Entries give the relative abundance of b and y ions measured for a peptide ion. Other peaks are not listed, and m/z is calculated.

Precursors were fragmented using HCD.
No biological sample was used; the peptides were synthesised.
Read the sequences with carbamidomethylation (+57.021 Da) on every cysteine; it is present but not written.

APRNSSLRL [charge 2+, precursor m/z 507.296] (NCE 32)
[132.102:38] "y1", [423.251:25] "y7(2+)", [441.749:100] "b8(2+)", [471.778:25] "y8(2+)"
[575.351:25] "y5", [613.305:38] "b6", [689.394:62] "y6", [726.389:50] "b7"

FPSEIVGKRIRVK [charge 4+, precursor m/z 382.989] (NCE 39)
[147.113:66] "y1", [245.128:26] "b2", [246.181:8] "y2", [286.199:1] "y7(3+)"
[332.160:13] "b3", [336.237:5] "y5(2+)", [400.285:7] "y6(2+)", [402.282:8] "y3"
[428.796:98] "y7(2+)", [461.203:19] "b4", [461.293:9] "y12(3+)", [478.330:81] "y8(2+)"
[515.366:13] "y4", [534.872:64] "y9(2+)", [574.287:2] "b5", [599.393:32] "y10(2+)"
[642.909:100] "y11(2+)", [856.584:3] "y7", [955.652:2] "y8"

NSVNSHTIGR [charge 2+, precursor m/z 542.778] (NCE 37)
[175.119:30] "y1", [202.082:49] "b2", [232.140:18] "y2", [292.169:13] "y5(2+)"
[301.151:20] "b3", [335.685:10] "y6(2+)", [345.224:15] "y3", [392.707:15] "y7(2+)"
[442.241:13] "y8(2+)", [446.272:44] "y4", [583.331:33] "y5", [670.363:40] "y6"
[784.406:100] "y7", [883.474:31] "y8", [970.506:5] "y9"

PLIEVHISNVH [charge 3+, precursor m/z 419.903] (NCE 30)
[156.077:100] "y1", [211.144:28] "b2", [255.145:11] "y2", [324.228:5] "b3"
[345.203:11] "b6(2+)", [353.685:40] "y6(2+)", [369.188:4] "y3", [401.745:1] "b7(2+)"
[403.219:18] "y7(2+)", [445.261:4] "b8(2+)", [453.271:20] "b4", [456.220:38] "y4"
[467.741:13] "y8(2+)", [502.282:4] "b9(2+)", [524.283:28] "y9(2+)", [552.339:9] "b5"
[569.304:33] "y5", [580.825:15] "y10(2+)", [706.363:21] "y6", [805.432:8] "y7"
[934.474:9] "y8", [1003.557:2] "b9"

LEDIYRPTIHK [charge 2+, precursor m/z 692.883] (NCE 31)
[147.113:32] "y1", [243.134:22] "b2", [284.172:56] "y2", [358.161:37] "b3"
[397.256:5] "y3", [471.245:9] "b4", [514.306:14] "y8(2+)", [571.819:17] "y9(2+)"
[595.356:13] "y5", [619.830:23] "b10(2+)", [636.341:15] "y10(2+)", [751.457:8] "y6"
[790.409:19] "b6", [914.521:25] "y7", [988.510:25] "b8", [1027.605:7] "y8"
[1101.594:100] "b9", [1142.632:37] "y9", [1238.653:36] "b10", [1271.674:15] "y10"

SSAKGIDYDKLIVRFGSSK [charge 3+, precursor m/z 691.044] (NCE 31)
[147.113:34] "y1", [175.071:15] "b2", [234.145:6] "y2", [321.177:4] "y3"
[374.203:7] "b4", [431.225:8] "b5", [447.264:3] "y8(2+)", [503.806:10] "y9(2+)"
[525.267:6] "y5", [544.309:13] "b6", [567.853:31] "y10(2+)", [589.806:17] "b11(2+)"
[625.367:9] "y11(2+)", [646.348:6] "b12(2+)", [659.336:21] "b7", [681.368:17] "y6"
[706.898:20] "y12(2+)", [764.412:22] "y13(2+)", [780.436:43] "y7", [820.954:12] "y14(2+)"
[849.465:100] "y15(2+)", [893.520:54] "y8", [913.512:27] "y16(2+)", [919.494:5] "b17(2+)"
[937.426:22] "b9", [949.031:10] "y17(2+)", [1006.604:35] "y9", [1065.521:8] "b10"
[1134.699:7] "y10"

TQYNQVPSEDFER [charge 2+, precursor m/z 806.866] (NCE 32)
[175.119:8] "y1", [230.114:31] "b2", [304.162:1] "y2", [393.177:5] "b3"
[440.196:2] "y7(2+)", [451.230:9] "y3", [507.220:5] "b4", [566.257:5] "y4"
[635.278:6] "b5", [695.299:1] "y5", [734.347:3] "b6", [782.332:4] "y6"
[879.384:100] "y7", [978.453:17] "y8", [1106.511:5] "y9", [1220.554:12] "y10"
[1383.618:15] "y11"

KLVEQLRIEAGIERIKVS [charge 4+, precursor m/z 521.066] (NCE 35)
[106.050:66] "y1", [205.118:18] "y2", [242.186:16] "b2", [333.213:4] "y3"
[341.255:4] "b3", [470.297:6] "b4", [486.795:10] "y9(2+)", [495.303:16] "y13(3+)"
[545.990:14] "b14(3+)", [581.004:20] "y15(3+)", [583.684:14] "b15(3+)", [614.027:94] "y16(3+)"
[619.367:14] "b11(2+)", [626.383:54] "b16(3+)", [651.721:58] "y17(3+)", [659.405:28] "b17(3+)"
[685.909:8] "y12(2+)", [731.441:16] "y6", [742.451:14] "y13(2+)", [806.481:32] "y14(2+)"
[818.481:66] "b14(2+)", [871.002:100] "y15(2+)", [875.023:38] "b15(2+)", [920.536:24] "y16(2+)"

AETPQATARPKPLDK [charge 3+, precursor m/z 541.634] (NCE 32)
[147.113:7] "y1", [201.087:51] "b2", [262.140:6] "y2", [302.135:9] "b3"
[472.277:11] "y4", [513.309:4] "y9(2+)", [548.827:16] "y10(2+)", [612.857:23] "y11(2+)"
[661.383:100] "y12(2+)", [697.424:3] "y6", [711.907:56] "y13(2+)", [776.428:4] "y14(2+)"
[924.562:2] "y8", [1025.610:3] "y9", [1096.647:7] "y10", [1224.706:2] "y11"

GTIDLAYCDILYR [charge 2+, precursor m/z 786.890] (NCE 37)
[159.076:19] "b2", [175.119:38] "y1", [272.160:9] "b3", [338.182:17] "y2"
[387.187:23] "b4", [451.266:16] "y3", [500.271:2] "b5", [564.350:63] "y4"
[571.309:1] "b6", [679.377:17] "y5", [839.408:47] "y6", [1002.471:100] "y7"
[1073.508:93] "y8", [1186.593:30] "y9", [1301.620:36] "y10"